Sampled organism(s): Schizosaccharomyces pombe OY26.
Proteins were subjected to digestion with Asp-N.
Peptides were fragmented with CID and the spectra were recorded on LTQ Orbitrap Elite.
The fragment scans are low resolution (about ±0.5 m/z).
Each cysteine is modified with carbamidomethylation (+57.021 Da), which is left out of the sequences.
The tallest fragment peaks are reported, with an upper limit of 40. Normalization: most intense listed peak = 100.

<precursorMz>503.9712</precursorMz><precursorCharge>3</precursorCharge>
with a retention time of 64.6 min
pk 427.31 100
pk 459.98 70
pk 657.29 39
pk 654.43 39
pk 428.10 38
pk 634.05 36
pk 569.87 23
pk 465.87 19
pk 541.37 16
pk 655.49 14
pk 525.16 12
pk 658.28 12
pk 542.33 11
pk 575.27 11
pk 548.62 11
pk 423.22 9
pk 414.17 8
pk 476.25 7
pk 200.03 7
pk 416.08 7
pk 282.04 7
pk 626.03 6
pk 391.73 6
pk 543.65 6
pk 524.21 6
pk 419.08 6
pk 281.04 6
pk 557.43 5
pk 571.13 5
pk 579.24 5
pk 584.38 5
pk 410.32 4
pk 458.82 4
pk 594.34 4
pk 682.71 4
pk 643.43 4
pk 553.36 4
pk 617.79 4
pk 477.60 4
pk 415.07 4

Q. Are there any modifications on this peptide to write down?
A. No, there is none to report.

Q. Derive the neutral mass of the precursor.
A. Mass (neutral) 1508.892 Da, computed as (m/z − 1.00728) × 3.

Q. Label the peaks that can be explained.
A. y5 at 541.37; y6 +L at 654.43; y7^2 +K at 391.73; y8^2 +A at 427.31; y11^2 +AVD at 569.87; y12^2 +K at 634.05; y12^3 at 423.22; y13^3 +Q at 465.87; b6 at 657.29; b12^2 at 626.03; b5-NH3 or y10-H2O^2 at 525.16; y6 M+1 at 655.49; b6 M+1 at 658.28

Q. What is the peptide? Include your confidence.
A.
- DQKAVDAKLLPAIK (confidence 99%)